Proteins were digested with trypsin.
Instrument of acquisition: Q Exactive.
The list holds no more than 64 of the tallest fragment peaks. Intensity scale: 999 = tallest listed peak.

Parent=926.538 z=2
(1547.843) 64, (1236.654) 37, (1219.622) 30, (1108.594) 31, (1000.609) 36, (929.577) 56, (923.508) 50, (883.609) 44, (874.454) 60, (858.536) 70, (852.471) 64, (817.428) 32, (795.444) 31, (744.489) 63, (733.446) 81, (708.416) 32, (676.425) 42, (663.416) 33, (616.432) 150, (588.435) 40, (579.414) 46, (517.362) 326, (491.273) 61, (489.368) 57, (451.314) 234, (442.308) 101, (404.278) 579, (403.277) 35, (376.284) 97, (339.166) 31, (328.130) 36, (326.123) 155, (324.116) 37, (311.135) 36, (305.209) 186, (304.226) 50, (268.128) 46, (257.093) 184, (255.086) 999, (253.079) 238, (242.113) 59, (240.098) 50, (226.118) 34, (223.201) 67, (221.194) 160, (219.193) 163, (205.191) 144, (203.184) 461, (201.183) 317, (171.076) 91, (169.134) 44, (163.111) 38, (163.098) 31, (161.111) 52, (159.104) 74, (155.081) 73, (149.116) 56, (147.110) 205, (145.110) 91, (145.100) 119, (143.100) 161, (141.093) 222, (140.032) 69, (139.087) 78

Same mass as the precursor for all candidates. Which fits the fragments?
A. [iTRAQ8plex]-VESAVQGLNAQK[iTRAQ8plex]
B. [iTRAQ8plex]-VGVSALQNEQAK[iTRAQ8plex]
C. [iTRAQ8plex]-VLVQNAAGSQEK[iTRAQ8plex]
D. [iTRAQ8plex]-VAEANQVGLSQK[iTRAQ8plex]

C fits best. b and y ions with a match: 2 for A, 2 for B, 14 for C and 2 for D.

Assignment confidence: 0.99
Annotated peaks:
| m/z | ion |
|---|---|
| 404.28 | b_1 |
| 517.36 | b_2 |
| 451.31 | y_1 |
| 305.21 | intact tag |
| 616.43 | b_3 |
| 376.28 | a_1 |
| 858.54 | b_5 |
| 852.47 | y_5 |
| 744.49 | b_4 |
| 489.37 | a_2 |
| 929.58 | b_6 |
| 923.51 | y_6 |
| 588.44 | a_3 |
| 1236.65 | y_9 |
| 1000.61 | b_7 |
| 708.42 | y_3 |
| 795.44 | y_4 |
| 1108.59 | y_8 |
| 1219.62 | y_9-NH3 |